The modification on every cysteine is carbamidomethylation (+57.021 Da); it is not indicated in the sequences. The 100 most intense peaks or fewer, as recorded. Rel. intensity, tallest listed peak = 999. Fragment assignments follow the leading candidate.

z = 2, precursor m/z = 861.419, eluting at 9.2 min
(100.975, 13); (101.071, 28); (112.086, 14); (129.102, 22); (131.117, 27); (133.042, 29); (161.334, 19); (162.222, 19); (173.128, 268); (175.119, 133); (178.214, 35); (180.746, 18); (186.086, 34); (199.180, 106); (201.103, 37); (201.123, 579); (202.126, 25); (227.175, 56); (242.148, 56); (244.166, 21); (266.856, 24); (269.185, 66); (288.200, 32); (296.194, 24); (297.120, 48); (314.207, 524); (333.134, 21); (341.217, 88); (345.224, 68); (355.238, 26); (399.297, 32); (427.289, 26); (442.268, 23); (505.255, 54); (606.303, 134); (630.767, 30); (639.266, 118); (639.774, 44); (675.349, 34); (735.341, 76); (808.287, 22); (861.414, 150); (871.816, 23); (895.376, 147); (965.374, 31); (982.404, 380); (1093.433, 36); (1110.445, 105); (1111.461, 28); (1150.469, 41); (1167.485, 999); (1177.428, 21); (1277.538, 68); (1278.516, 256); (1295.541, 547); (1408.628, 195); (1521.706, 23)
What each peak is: 175.119 y1 +R, 288.200 y2 +I, 345.224 y3 +G, 505.255 y4 +C, 606.303 y5 +T, 735.341 y6 +E, 895.376 y7 +C, 982.404 y8 +S, 1167.485 y10 +GQ, 1295.541 y11 +Q, 1408.628 y12 +I, 1521.706 y13 +L, 201.123 b2 +SL, 314.207 b3 +L, 427.289 b4 +I, 965.374 y8-NH3, 1093.433 y9-NH3, 1150.469 y10-NH3, 1277.538 y11-H2O, 1278.516 y11-NH3, 639.266 y11-H2O(2+), 296.194 b3-H2O, 173.128 a2, 399.297 a4, 861.414 p(2+), 186.086 internal-QG, 199.180 internal-LL-CO, 227.175 internal-LL, 242.148 internal-IQ, 101.071 immonium Q, 112.086 immonium R-NH3, 133.042 immonium C(cam), 202.126 b2 iso1, 639.774 y11-H2O(2+) iso1
Peptide call: SLLIQGQSCETCGIR - 99%
Modifications: only the fixed ones; Chemical formula: C69H120N22O25S2; Backbone bonds with an ion: 12 of 14; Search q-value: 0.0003; Residues the ladder does not order: S1-L2, G6-Q7

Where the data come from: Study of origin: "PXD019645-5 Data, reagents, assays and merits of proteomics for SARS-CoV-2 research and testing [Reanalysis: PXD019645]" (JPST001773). Peptides were generated by digestion with trypsin. These spectra were measured on Orbitrap Fusion Lumos.